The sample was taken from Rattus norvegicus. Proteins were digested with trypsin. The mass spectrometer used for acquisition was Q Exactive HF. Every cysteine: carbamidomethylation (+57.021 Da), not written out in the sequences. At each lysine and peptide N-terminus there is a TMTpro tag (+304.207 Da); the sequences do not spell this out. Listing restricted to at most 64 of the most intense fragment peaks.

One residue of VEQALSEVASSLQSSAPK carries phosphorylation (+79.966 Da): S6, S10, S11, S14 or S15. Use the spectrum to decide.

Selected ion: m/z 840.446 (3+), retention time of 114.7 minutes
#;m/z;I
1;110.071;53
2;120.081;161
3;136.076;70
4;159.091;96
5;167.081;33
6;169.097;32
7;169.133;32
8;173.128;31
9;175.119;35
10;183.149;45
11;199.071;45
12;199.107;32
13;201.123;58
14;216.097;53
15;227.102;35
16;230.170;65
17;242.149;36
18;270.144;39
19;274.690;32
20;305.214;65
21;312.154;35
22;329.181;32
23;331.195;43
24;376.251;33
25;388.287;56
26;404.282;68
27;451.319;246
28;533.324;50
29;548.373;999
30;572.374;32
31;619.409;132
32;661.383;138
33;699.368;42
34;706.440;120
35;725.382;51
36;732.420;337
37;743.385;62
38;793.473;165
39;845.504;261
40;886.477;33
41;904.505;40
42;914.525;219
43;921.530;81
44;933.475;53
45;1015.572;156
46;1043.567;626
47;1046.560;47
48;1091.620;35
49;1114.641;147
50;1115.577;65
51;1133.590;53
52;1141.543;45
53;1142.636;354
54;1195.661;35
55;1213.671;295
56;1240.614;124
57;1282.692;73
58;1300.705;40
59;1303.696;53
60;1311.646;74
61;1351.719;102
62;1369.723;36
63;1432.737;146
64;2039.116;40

The ion evidence from b(7) at 1141.543, b(8) at 1240.614 and b(9) at 1311.646 matches a modified S6 and not a modification on S10. A fit to b(7) at 1141.543, b(8) at 1240.614 and b(9) at 1311.646 is obtained with S6 and not with S11. Supporting ion data: y(5) at 793.473, y(6) at 921.530 and b(8) at 1240.614. Fit: S6, not S14. With the modification at S6, the peptide reads VEQALS[+79.9663]EVASSLQSSAPK.

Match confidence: 99%
What each peak is:
- 169.097: AP internal
- 173.128: SL-CO internal
- 201.123: SL internal
- 216.097: QS internal
- 242.149: LQ internal
- 274.690: y(2)++
- 305.214: cleaved tag
- 329.181: SLQ internal
- 404.282: b(1)
- 451.319: y(1)
- 533.324: b(2)
- 548.373: y(2)
- 619.409: y(3)
- 661.383: b(3)
- 706.440: y(4)
- 732.420: b(4)
- 793.473: y(5)
- 845.504: b(5)
- 904.505: y(6)-NH3
- 914.525: b(6)-H3PO4
- 921.530: y(6)
- 1043.567: b(7)-H3PO4
- 1141.543: b(7)
- 1142.636: b(8)-H3PO4
- 1213.671: b(9)-H3PO4
- 1240.614: b(8)
- 1300.705: b(10)-H3PO4
- 1311.646: b(9)